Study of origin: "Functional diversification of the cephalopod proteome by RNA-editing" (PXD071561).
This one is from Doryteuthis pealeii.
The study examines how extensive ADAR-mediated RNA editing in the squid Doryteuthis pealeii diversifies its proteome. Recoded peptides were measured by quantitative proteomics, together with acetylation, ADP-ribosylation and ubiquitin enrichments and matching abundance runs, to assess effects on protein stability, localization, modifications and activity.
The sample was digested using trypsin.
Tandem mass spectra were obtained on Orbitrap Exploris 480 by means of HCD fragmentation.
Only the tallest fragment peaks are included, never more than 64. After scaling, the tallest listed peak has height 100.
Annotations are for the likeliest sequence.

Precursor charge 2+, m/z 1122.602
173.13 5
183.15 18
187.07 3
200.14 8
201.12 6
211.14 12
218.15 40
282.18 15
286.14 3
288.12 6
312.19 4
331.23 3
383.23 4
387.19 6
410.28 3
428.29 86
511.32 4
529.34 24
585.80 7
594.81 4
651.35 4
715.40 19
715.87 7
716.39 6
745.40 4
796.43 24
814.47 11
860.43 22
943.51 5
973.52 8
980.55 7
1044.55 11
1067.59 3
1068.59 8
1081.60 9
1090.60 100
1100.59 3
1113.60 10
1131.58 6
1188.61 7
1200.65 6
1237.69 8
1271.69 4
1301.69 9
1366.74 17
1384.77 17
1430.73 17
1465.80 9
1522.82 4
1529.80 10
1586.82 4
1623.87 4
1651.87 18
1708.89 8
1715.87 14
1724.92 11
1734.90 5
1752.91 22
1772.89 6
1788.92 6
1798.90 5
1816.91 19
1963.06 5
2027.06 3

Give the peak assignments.
- y2 +AK, 218.15
- y3 +I, 331.23
- y4 +P, 428.29
- y5 +T, 529.34
- y7 +GE, 715.40
- y8 +V, 814.47
- y9 +E, 943.51
- y12 +SGL, 1200.65
- y13 +A, 1271.69
- y14 +L, 1384.77
- b2 +TV, 201.12
- b7, 745.40
- b8 +N[+0.9840], 860.43
- b9 +L, 973.52
- b10 +A, 1044.55
- b11 +S, 1131.58
- b12 +G, 1188.61
- b12++, 594.81
- b13 +L, 1301.69
- b13++, 651.35
- b14 +E, 1430.73
- b14++, 715.87
- b15 +V, 1529.80
- b16 +G, 1586.82
- b17 +E, 1715.87
- b18 +T, 1816.91
- b20 +PI, 2027.06
- y2-H2O, 200.14
- y4-H2O, 410.28
- y5-H2O, 511.32
- b8-CH4SO, 796.43
- b10-CH4SO, 980.55
- b11-CH4SO, 1067.59
- b12-H2O++, 585.80
- b13-CH4SO, 1237.69
- b14-CH4SO, 1366.74
- b15-CH4SO, 1465.80
- b16-CH4SO, 1522.82
- b17-CH4SO, 1651.87
- b18-CH4SO, 1752.91
- b18-H2O, 1798.90
- b20-CH4SO, 1963.06
- a2, 173.13
- a18, 1788.92
- p-CH4SO++, 1090.60
- PI-CO internal, 183.15
- AN[+0.9840] internal, 187.07
- PI internal, 211.14
- PIA internal, 282.18
- EVG internal, 286.14
- GET internal, 288.12
- TPI internal, 312.19
- TPIA internal, 383.23
- N[+0.9840]LAS internal, 387.19

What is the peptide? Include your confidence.
TVM[+15.9949]GRIAN[+0.9840]LASGLEVGETPIAK
Reliability: 0.99

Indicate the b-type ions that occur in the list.
b2, b7, b8, b9, b10, b11, b12, b13, b14, b15, b16, b17, b18 and b20.

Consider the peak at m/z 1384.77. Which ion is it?
That peak, m/z 1384.77, is y14: the last 14 residues (LASGLEVGETPIAK), charge 1+.